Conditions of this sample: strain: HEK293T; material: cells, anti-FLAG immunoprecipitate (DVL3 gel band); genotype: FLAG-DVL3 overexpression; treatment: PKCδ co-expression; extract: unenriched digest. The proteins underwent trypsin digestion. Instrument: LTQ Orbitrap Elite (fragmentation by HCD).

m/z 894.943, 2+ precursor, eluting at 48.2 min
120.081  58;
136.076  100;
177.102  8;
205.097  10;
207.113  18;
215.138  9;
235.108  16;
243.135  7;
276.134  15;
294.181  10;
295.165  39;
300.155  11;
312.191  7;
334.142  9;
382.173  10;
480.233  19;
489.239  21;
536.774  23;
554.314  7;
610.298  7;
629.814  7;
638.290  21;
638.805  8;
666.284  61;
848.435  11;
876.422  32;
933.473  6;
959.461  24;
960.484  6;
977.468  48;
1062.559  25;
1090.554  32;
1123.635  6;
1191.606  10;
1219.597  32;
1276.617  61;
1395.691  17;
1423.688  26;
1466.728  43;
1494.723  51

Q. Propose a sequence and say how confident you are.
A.
  DRSSGYPLTIEGFAYL, 99%

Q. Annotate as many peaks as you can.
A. y2 = 295.165, b6 = 666.284, b8 = 876.422, b9 = 977.468, b9(2+) = 489.239, b10 = 1090.554, b11 = 1219.597, b11(2+) = 610.298, b12 = 1276.617, b13 = 1423.688, b14 = 1494.723, b9-18 = 959.461, b9-18(2+) = 480.233, b10-18(2+) = 536.774, a6 = 638.290, a10 = 1062.559, a11 = 1191.606, a13 = 1395.691, a14 = 1466.728, int. GF-28 = 177.102, int. GF = 205.097, int. AY-28 = 207.113, int. LT = 215.138, int. AY = 235.108, int. IE = 243.135, int. GFA = 276.134, int. PLT-18 = 294.181, int. IEG = 300.155, int. PLT = 312.191, int. EGF = 334.142, imm. F = 120.081, imm. Y = 136.076

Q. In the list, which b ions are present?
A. b6, b8, b9, b10, b11, b12, b13 and b14.

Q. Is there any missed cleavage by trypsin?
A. 1 left uncut: after R2.